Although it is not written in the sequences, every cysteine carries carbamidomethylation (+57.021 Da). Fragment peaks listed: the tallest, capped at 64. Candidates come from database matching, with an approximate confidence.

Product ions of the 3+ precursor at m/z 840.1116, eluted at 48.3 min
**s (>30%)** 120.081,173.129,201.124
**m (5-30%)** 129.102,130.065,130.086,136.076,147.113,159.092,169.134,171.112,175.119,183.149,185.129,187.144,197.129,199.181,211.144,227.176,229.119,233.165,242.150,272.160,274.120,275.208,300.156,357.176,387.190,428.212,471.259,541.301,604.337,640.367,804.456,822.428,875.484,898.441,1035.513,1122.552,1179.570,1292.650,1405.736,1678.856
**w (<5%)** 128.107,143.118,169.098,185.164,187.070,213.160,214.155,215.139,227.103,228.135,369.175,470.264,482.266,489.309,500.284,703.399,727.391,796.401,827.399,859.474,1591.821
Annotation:
mz,ion
147.113,y1
275.208,y2
489.309,y4
604.337,y5
703.399,y6
804.456,y7
875.484,y8
1035.513,y9
1122.552,y10
1179.570,y11
1292.650,y12
1405.736,y13
1591.821,y14
796.401,y14^2
1678.856,y15
201.124,b2
272.160,b3
387.190,b4
129.102,y1-H2O
130.086,y1-NH3
369.175,b4-H2O
482.266,b5-H2O
173.129,a2
143.118,internal-LG-CO
171.112,internal-LG
185.129,internal-IA
185.164,internal-LV-CO
187.070,internal-AD
199.181,internal-IL-CO
213.160,internal-LV
214.155,internal-LQ-CO
227.176,internal-IL
229.119,internal-DL
242.150,internal-LQ
274.120,internal-SW
300.156,internal-IAD
357.176,internal-DLQ
428.212,internal-ADLQ
470.264,internal-DLQL
500.284,internal-SWIL
159.092,immonium W
Likeliest peptide: SIADLQLVSWILGSCATVDDVKK
Match probability: 0.99
Mods: only the fixed ones | Explained intensity: 69% | Bonds covered: 17 of 22 | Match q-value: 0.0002 | Residues whose order the peaks leave open: S1-I2, L5-V8, D20-V21

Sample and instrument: Digestion was done with trypsin. MS/MS on Q Exactive HF, fragmentation by HCD.